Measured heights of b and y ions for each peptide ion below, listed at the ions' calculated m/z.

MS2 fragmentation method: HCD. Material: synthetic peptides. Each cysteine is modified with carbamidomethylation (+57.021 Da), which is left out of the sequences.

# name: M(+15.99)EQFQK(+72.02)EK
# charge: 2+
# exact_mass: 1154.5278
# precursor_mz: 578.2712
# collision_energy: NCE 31
m/z|relative abundance [%]|annotation
147.113|39|y1
276.155|28|y2
277.085|38|b2
302.669|1|y4++
376.203|3|y5++
405.144|37|b3
440.697|1|b6++
476.271|76|y3
504.753|1|y7++
552.212|9|b4
604.330|41|y4
680.271|5|b5
751.398|100|y5
879.457|53|y6
880.387|1|b6
1008.500|17|y7
1009.430|1|b7
$$$$

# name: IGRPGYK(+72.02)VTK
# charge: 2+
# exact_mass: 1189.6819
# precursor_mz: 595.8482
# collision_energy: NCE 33
m/z|relative abundance [%]|annotation
147.113|50|y1
171.113|4|b2
248.160|100|y2
327.214|49|b3
347.229|17|y3
422.737|80|b7++
432.745|5|y7++
472.272|17|b8++
481.288|3|b5
522.795|19|b9++
539.306|14|y9++
547.345|7|y4
644.352|23|b6
710.408|2|y5
844.468|85|b7
864.483|44|y7
943.536|95|b8
1044.584|40|b9
1077.605|8|y9
$$$$

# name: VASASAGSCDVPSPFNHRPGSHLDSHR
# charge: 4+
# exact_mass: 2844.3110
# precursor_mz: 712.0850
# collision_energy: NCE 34
m/z|relative abundance [%]|annotation
171.113|12|b2
175.119|11|y1
258.145|5|b3
312.178|1|y2
329.182|1|b4
399.210|16|y3
416.214|1|b5
487.251|1|b6
503.247|1|y9++
514.237|1|y4
544.273|1|b7
552.942|10|y14+++
581.297|2|y10++
581.952|3|y15+++
614.303|12|y16+++
647.326|4|y17+++
649.827|4|y11++
706.848|5|y12++
739.012|2|y19+++
764.380|1|y6
768.023|2|y20+++
780.382|3|y13++
787.030|3|y21+++
810.709|3|y22+++
828.909|18|y14++
839.719|3|y23+++
863.398|2|y24+++
872.425|9|y15++
892.409|3|y25+++
906.362|3|b10
916.088|1|y26+++
920.951|100|y16++
970.485|11|y17++
1005.486|5|y9
1027.999|8|y18++
1108.014|4|y19++
1151.530|3|y20++
1180.041|7|y21++
1215.559|2|y22++
1259.075|2|y23++
$$$$

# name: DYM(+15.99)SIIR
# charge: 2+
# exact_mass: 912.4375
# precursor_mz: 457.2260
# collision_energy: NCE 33
m/z|relative abundance [%]|annotation
175.119|42|y1
279.098|13|b2
288.203|23|y2
318.181|2|y5++
399.713|2|y6++
401.287|14|y3
426.133|6|b3
488.319|100|y4
635.354|46|y5
$$$$

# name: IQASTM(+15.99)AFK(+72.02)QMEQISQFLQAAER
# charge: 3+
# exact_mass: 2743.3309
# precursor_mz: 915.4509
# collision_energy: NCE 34
m/z|relative abundance [%]|annotation
175.119|17|y1
242.150|31|b2
304.162|10|y2
313.187|10|b3
375.199|16|y3
400.219|2|b4
446.236|26|y4
533.766|5|b9++
574.294|27|y5
581.814|3|y10++
597.795|4|b10++
648.302|4|b6
687.378|30|y6
719.339|6|b7
834.447|41|y7
848.408|5|b14++
866.408|11|b8
962.505|21|y8
1049.537|100|y9
1066.524|5|b9
1162.621|32|y10
1194.582|7|b10
1290.680|18|y11
1325.623|4|b11
1419.723|13|y12
1454.665|2|b12
1550.763|6|y13
1678.822|4|y14
$$$$

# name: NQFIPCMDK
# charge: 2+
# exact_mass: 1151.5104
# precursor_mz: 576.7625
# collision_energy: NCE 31
m/z|relative abundance [%]|annotation
147.113|31|y1
243.109|46|b2
262.140|13|y2
325.635|3|y5++
382.177|5|y6++
390.177|23|b3
393.180|13|y3
503.261|5|b4
553.211|7|y4
600.314|1|b5
650.264|100|y5
760.345|1|b6
763.348|17|y6
891.385|1|b7
910.416|12|y7
1006.412|1|b8
$$$$

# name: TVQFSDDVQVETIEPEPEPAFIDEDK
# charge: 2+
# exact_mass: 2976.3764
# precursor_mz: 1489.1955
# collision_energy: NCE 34
m/z|relative abundance [%]|annotation
201.123|17|b2
329.182|32|b3
506.209|18|y4
619.293|18|y5
766.362|19|y6
793.336|14|b7
892.405|22|b8
934.452|100|y8
1020.463|17|b9
1160.547|57|y10
1386.642|44|y12
$$$$

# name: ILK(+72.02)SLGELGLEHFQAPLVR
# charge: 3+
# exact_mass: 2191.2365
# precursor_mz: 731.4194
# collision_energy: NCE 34
m/z|relative abundance [%]|annotation
175.119|44|y1
227.175|27|b2
274.187|5|y2
314.207|23|b5++
427.292|38|b3
484.277|29|y8++
484.324|62|y4
514.324|6|b4
548.799|6|y9++
555.361|46|y5
605.341|9|y10++
633.851|29|y11++
681.885|3|b12++
683.420|57|y6
684.429|20|b6
690.393|39|y12++
754.915|11|y13++
755.419|5|b13++
783.425|81|y14++
830.488|83|y7
839.967|40|y15++
883.483|100|y16++
967.547|78|y8
983.541|30|y17++
1040.083|7|y18++
1096.590|66|y9
1209.674|18|y10
1266.695|73|y11
1379.779|27|y12
1508.822|4|y13
1509.831|5|b13
1565.844|20|y14
1678.927|4|y15
1765.960|4|y16
$$$$

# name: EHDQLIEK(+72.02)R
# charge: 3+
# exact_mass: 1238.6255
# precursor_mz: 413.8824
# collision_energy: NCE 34
m/z|relative abundance [%]|annotation
175.119|56|y1
255.601|1|b4++
267.109|25|b2
375.235|45|y2
382.136|19|b3
487.269|3|y7++
504.278|100|y3
510.194|40|b4
617.362|35|y4
623.278|18|b5
730.446|1|y5
$$$$

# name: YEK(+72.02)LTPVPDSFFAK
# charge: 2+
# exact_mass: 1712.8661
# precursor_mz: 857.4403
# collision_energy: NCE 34
m/z|relative abundance [%]|annotation
147.113|100|y1
218.150|33|y2
293.113|15|b2
493.229|89|b3
599.319|21|y5
811.398|62|y7
1007.520|38|y9
1108.567|36|y10
$$$$

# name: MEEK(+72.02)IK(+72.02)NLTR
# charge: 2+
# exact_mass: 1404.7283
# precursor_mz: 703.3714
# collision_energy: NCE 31
m/z|relative abundance [%]|annotation
175.119|11|y1
261.090|14|b2
276.167|8|y2
352.208|1|y5++
389.251|2|y3
390.133|6|b3
408.751|1|y6++
503.294|17|y4
508.809|2|y7++
573.330|4|y8++
590.249|8|b4
703.410|100|y5
816.494|21|y6
903.449|1|b6
1016.610|9|y7
1017.492|1|b7
1145.652|12|y8
1231.624|1|b9
1274.695|1|y9
$$$$

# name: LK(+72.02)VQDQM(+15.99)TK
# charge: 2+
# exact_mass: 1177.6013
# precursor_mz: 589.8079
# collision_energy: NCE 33
m/z|relative abundance [%]|annotation
147.113|6|y1
248.160|6|y2
314.207|85|b2
328.684|1|b5++
383.674|1|y6++
395.196|9|y3
413.276|14|b3
433.208|1|y7++
523.254|12|y4
533.266|8|y8++
541.334|2|b4
638.281|25|y5
656.361|1|b5
766.340|41|y6
865.408|100|y7
1065.525|11|y8
$$$$

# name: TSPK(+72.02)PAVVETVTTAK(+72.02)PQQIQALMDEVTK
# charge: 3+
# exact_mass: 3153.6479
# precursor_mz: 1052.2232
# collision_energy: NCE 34
m/z|relative abundance [%]|annotation
147.113|15|y1
189.087|5|b2
248.160|20|y2
286.140|3|b3
347.229|12|y3
476.271|8|y4
486.256|20|b4
541.790|3|b10++
591.298|9|y5
654.346|4|b6
722.339|20|y6
750.890|26|y13++
753.414|21|b7
835.423|16|y7
850.948|6|y14++
852.483|9|b8
876.475|7|b16++
906.460|20|y8
981.525|8|b9
1034.519|27|y9
1082.573|6|b10
1147.603|19|y10
1181.641|6|b11
1275.661|15|y11
1282.686|4|b23++
1282.689|4|b12
1454.774|8|b14
1500.773|100|y13
1700.889|7|y14
$$$$